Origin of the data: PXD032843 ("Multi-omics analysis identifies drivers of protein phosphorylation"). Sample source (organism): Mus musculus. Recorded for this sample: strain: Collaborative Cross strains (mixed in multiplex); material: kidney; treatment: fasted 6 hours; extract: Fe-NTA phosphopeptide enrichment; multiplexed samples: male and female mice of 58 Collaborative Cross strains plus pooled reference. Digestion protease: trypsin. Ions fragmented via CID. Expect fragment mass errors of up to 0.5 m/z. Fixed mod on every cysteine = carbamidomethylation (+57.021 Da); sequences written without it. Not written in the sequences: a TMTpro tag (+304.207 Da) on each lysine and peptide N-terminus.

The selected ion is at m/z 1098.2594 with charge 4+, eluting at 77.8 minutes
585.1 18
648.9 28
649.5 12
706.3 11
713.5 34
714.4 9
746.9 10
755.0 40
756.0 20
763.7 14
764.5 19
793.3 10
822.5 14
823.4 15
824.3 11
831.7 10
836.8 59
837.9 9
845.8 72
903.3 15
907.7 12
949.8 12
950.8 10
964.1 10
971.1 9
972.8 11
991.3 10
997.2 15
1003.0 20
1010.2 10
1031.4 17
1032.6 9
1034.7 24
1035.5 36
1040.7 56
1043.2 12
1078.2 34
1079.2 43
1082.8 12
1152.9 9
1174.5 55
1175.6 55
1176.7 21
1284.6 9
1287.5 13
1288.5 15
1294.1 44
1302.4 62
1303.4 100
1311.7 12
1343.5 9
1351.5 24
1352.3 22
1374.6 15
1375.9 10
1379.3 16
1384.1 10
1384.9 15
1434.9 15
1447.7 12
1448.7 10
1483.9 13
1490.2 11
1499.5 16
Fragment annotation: 903.3 y(7), 1174.5 y(10), 1287.5 y(11), 1447.7 y(12), 1351.5 y(23)++, 1031.4 b(6), 585.1 b(7)++, 648.9 b(8)++, 845.8 b(11)++, 1175.6 b(17)++, 1035.5 b(23)+++, 1078.2 b(16)-H3PO4++, 713.5 b(9)++ or y(18)+++, 1302.4 y(22)++ or y(23)-H3PO4++, 1032.6 b(6) 13C, 1448.7 y(12) 13C
ID: LQQENNHQETYPLSVS[+79.9663]PVENNHCLPSSPWQESTR 75%; LQQENNHQETYPLS[+79.9663]VSPVENNHCLPSSPWQESTR 20%
Taxon: Mus musculus